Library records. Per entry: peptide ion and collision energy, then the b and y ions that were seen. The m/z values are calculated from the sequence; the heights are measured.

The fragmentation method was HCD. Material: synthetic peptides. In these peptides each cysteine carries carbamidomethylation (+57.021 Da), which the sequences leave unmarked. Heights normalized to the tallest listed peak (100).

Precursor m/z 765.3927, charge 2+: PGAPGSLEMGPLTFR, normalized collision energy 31
mz: 155.081, int: 31 <b2>
mz: 175.119, int: 6 <y1>
mz: 226.119, int: 41 <b3>
mz: 322.187, int: 2 <y2>
mz: 323.171, int: 2 <b4>
mz: 380.193, int: 2 <b5>
mz: 423.235, int: 5 <y3>
mz: 467.225, int: 4 <b6>
mz: 580.309, int: 1 <b7>
mz: 633.372, int: 12 <y5>
mz: 652.837, int: 100 <y12 2+>
mz: 688.356, int: 14 <y13 2+>
mz: 690.393, int: 32 <y6>
mz: 709.352, int: 4 <b8>
mz: 821.434, int: 34 <y7>
mz: 950.476, int: 34 <y8>
mz: 1063.560, int: 19 <y9>
mz: 1107.550, int: 1 <b12>
mz: 1150.593, int: 13 <y10>
mz: 1207.614, int: 21 <y11>
mz: 1208.598, int: 5 <b13>
mz: 1304.667, int: 49 <y12>
mz: 1432.725, int: 5 <y14>

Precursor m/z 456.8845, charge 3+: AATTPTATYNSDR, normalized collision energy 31
mz: 143.081, int: 11 <b2>
mz: 175.119, int: 29 <y1>
mz: 244.129, int: 2 <b3>
mz: 290.146, int: 5 <y2>
mz: 327.646, int: 2 <y5 2+>
mz: 377.178, int: 40 <y3>
mz: 464.212, int: 1 <y8 2+>
mz: 491.221, int: 100 <y4>
mz: 512.738, int: 3 <y9 2+>
mz: 654.284, int: 37 <y5>
mz: 755.332, int: 12 <y6>
mz: 826.369, int: 5 <y7>
mz: 927.417, int: 3 <y8>

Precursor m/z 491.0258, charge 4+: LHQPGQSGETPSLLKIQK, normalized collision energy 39
mz: 147.113, int: 43 <y1>
mz: 251.150, int: 72 <b2>
mz: 267.145, int: 7 <b5 2+>
mz: 275.171, int: 9 <y2>
mz: 379.209, int: 100 <b3>
mz: 388.255, int: 13 <y3>
mz: 415.279, int: 6 <y7 2+>
mz: 463.805, int: 39 <y8 2+>
mz: 514.329, int: 10 <y9 2+>
mz: 516.350, int: 16 <y4>
mz: 533.283, int: 21 <b5>
mz: 661.342, int: 8 <b6>
mz: 742.519, int: 8 <y6>
mz: 829.551, int: 23 <y7>
mz: 926.603, int: 28 <y8>

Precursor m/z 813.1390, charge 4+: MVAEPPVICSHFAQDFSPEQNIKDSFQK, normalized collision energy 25
mz: 147.113, int: 3 <y1>
mz: 231.116, int: 32 <b2>
mz: 275.171, int: 1 <y2>
mz: 302.153, int: 19 <b3>
mz: 422.240, int: 1 <y3>
mz: 431.196, int: 12 <b4>
mz: 509.272, int: 4 <y4>
mz: 554.293, int: 2 <y9 2+>
mz: 624.299, int: 3 <y5>
mz: 625.301, int: 1 <b6>
mz: 667.341, int: 13 <y11 2+>
mz: 710.857, int: 3 <y12 2+>
mz: 724.370, int: 1 <b7>
mz: 752.394, int: 4 <y6>
mz: 784.373, int: 5 <b14 2+>
mz: 784.391, int: 5 <y13 2+>
mz: 841.887, int: 2 <b15 2+>
mz: 841.905, int: 2 <y14 2+>
mz: 842.729, int: 2 <y21 3+>
mz: 865.478, int: 2 <y7>
mz: 876.086, int: 1 <b23 3+>
mz: 905.934, int: 1 <y15 2+>
mz: 908.103, int: 10 <y23 3+>
mz: 914.428, int: 1 <b24 3+>
mz: 940.453, int: 79 <y24 3+>
mz: 941.453, int: 100 <y16 2+>
mz: 943.439, int: 1 <b25 3+>
mz: 979.521, int: 2 <y8>
mz: 983.468, int: 1 <y25 3+>
mz: 1007.147, int: 4 <y26 3+>
mz: 1007.464, int: 8 <b18 2+>
mz: 1014.987, int: 2 <y17 2+>
mz: 1083.516, int: 1 <y18 2+>
mz: 1084.517, int: 1 <b10>
mz: 1107.579, int: 3 <y9>
mz: 1127.032, int: 2 <y19 2+>
mz: 1207.047, int: 2 <y20 2+>
mz: 1249.578, int: 1 <b22 2+>
mz: 1263.589, int: 1 <y21 2+>
mz: 1313.625, int: 1 <b23 2+>
mz: 1333.675, int: 7 <y11>
mz: 1361.650, int: 2 <y23 2+>
mz: 1410.177, int: 3 <y24 2+>
mz: 1420.707, int: 2 <y12>
mz: 1810.861, int: 1 <y15>

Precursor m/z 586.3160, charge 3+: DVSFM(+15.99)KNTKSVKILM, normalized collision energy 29
mz: 150.058, int: 47 <y1>
mz: 215.103, int: 43 <b2>
mz: 263.142, int: 26 <y2>
mz: 302.135, int: 10 <b3>
mz: 376.226, int: 2 <y3>
mz: 504.321, int: 4 <y4>
mz: 603.390, int: 2 <y5>
mz: 654.873, int: 14 <y11 2+>
mz: 690.422, int: 15 <y6>
mz: 691.361, int: 17 <b12 2+>
mz: 728.407, int: 16 <y12 2+>
mz: 747.903, int: 29 <b13 2+>
mz: 771.923, int: 100 <y13 2+>
mz: 804.445, int: 9 <b14 2+>
mz: 1033.607, int: 2 <y9>

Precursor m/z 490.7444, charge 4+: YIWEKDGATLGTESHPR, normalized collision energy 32
mz: 137.082, int: 16 <y3 3+>
mz: 175.119, int: 15 <y1>
mz: 205.119, int: 5 <y3 2+>
mz: 248.635, int: 14 <y4 2+>
mz: 272.172, int: 72 <y2>
mz: 277.155, int: 23 <b2>
mz: 313.156, int: 6 <y5 2+>
mz: 363.680, int: 19 <y6 2+>
mz: 392.191, int: 42 <y7 2+>
mz: 409.231, int: 20 <y3>
mz: 448.733, int: 16 <y8 2+>
mz: 456.900, int: 4 <y13 3+>
mz: 463.234, int: 2 <b3>
mz: 496.263, int: 63 <y4>
mz: 499.257, int: 8 <y9 2+>
mz: 499.915, int: 2 <y14 3+>
mz: 534.775, int: 2 <y10 2+>
mz: 561.941, int: 20 <y15 3+>
mz: 563.286, int: 5 <y11 2+>
mz: 592.277, int: 1 <b4>
mz: 599.636, int: 2 <y16 3+>
mz: 620.799, int: 9 <y12 2+>
mz: 625.305, int: 46 <y5>
mz: 684.847, int: 23 <y13 2+>
mz: 726.353, int: 27 <y6>
mz: 749.368, int: 14 <y14 2+>
mz: 776.370, int: 6 <b14 2+>
mz: 783.374, int: 100 <y7>
mz: 842.408, int: 2 <y15 2+>
mz: 896.458, int: 15 <y8>
mz: 963.457, int: 1 <b8>
mz: 997.506, int: 6 <y9>
mz: 1064.505, int: 1 <b9>
mz: 1125.565, int: 2 <y11>
mz: 1240.592, int: 3 <y12>

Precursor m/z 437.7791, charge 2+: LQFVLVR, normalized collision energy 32
mz: 175.119, int: 16 <y1>
mz: 242.150, int: 23 <b2>
mz: 243.674, int: 1 <y4 2+>
mz: 274.187, int: 8 <y2>
mz: 387.271, int: 14 <y3>
mz: 389.218, int: 3 <b3>
mz: 486.340, int: 19 <y4>
mz: 633.408, int: 100 <y5>
mz: 700.439, int: 1 <b6>
mz: 761.467, int: 13 <y6>

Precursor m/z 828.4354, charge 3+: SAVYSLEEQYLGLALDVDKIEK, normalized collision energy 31
mz: 147.113, int: 12 <y1>
mz: 159.076, int: 73 <b2>
mz: 258.145, int: 100 <b3>
mz: 276.155, int: 13 <y2>
mz: 389.239, int: 9 <y3>
mz: 421.208, int: 7 <b4>
mz: 508.240, int: 4 <b5>
mz: 515.793, int: 4 <y9 2+>
mz: 517.334, int: 19 <y4>
mz: 600.845, int: 10 <y11 2+>
mz: 621.324, int: 4 <b6>
mz: 632.361, int: 12 <y5>
mz: 657.387, int: 6 <y12 2+>
mz: 731.430, int: 14 <y6>
mz: 738.919, int: 6 <y13 2+>
mz: 802.948, int: 10 <y14 2+>
mz: 846.457, int: 34 <y7>
mz: 867.470, int: 25 <y15 2+>
mz: 931.991, int: 41 <y16 2+>
mz: 959.541, int: 26 <y8>
mz: 988.533, int: 34 <y17 2+>
mz: 1030.578, int: 45 <y9>
mz: 1032.049, int: 75 <y18 2+>
mz: 1104.575, int: 8 <b20 2+>
mz: 1113.581, int: 70 <y19 2+>
mz: 1143.662, int: 11 <y10>
mz: 1163.115, int: 7 <y20 2+>
mz: 1200.683, int: 63 <y11>
mz: 1313.767, int: 24 <y12>
mz: 1476.831, int: 16 <y13>
mz: 1604.889, int: 5 <y14>
mz: 1733.932, int: 3 <y15>

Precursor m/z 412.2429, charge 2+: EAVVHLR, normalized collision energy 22
mz: 175.119, int: 21 <y1>
mz: 201.087, int: 45 <b2>
mz: 262.669, int: 31 <y4 2+>
mz: 288.203, int: 30 <y2>
mz: 300.155, int: 34 <b3>
mz: 312.203, int: 43 <y5 2+>
mz: 347.722, int: 19 <y6 2+>
mz: 425.262, int: 83 <y3>
mz: 524.330, int: 100 <y4>
mz: 623.399, int: 47 <y5>

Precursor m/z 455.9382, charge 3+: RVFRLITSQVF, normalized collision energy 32
mz: 166.086, int: 60 <y1>
mz: 265.155, int: 4 <y2>
mz: 280.177, int: 1 <b4 2+>
mz: 336.719, int: 1 <b5 2+>
mz: 393.261, int: 2 <b6 2+>
mz: 443.785, int: 4 <b7 2+>
mz: 487.301, int: 21 <b8 2+>
mz: 551.330, int: 100 <b9 2+>
mz: 600.864, int: 10 <b10 2+>
mz: 973.594, int: 1 <b8>
mz: 1101.653, int: 4 <b9>